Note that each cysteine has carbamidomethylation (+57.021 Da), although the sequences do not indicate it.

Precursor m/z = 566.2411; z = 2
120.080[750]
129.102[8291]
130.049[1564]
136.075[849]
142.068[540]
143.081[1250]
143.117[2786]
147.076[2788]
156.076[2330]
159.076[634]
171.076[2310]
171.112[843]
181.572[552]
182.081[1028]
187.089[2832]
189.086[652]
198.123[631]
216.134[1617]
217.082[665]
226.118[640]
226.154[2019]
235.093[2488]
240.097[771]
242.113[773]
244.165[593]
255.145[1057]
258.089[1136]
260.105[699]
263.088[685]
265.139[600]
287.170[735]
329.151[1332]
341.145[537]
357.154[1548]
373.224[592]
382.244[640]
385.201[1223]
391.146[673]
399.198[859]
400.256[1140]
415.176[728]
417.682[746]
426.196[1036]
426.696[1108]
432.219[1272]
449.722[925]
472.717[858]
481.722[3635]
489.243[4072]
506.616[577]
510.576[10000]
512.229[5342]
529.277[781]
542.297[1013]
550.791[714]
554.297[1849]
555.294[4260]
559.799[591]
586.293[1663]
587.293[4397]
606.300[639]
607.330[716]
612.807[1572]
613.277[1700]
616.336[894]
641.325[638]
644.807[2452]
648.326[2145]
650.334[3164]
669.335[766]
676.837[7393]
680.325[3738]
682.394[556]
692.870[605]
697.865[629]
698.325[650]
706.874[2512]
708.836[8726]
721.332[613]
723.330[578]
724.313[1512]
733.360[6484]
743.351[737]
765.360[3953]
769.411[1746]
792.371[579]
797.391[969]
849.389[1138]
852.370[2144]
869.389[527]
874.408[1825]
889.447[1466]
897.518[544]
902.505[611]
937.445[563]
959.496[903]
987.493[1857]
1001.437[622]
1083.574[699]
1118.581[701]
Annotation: 156.076 y(1) +H, 255.145 y(2) +V, 415.176 y(3) +C, 512.229 y(4) +P, 613.277 y(5) +T, 869.389 y(7) +QQ, 263.088 b(2) +MM, 391.146 b(3) +Q, 723.330 y(6)-H2O, 724.313 y(6)-NH3, 852.370 y(7)-NH3, 426.196 y(7)-H2O++, 235.093 a(2), 426.696 y(7)-H2O++ 13C
Putative peptide: MMQQTPCVH
Estimated confidence: fairly confident
Modifications: only the fixed ones
Molecular formula: C45H74N14O14S3
Peptide ends: one end was not made by the enzyme
Order not shown by the fragments: none

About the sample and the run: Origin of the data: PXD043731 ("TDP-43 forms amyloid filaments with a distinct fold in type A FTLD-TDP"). Sample organism: Homo sapiens. The study determines cryo-EM structures of assembled TDP-43 filaments from prefrontal cortex of individuals with type A FTLD-TDP. Mass spectrometry of the sarkosyl-insoluble, pronase-treated filament fraction was used to identify post-translational modifications of assembled TDP-43. The two runs are STAGE-tip fractions of chymotryptic digests; there is no control group. Proteins were subjected to digestion with chymotrypsin. Instrument = Orbitrap Eclipse; fragmentation = HCD.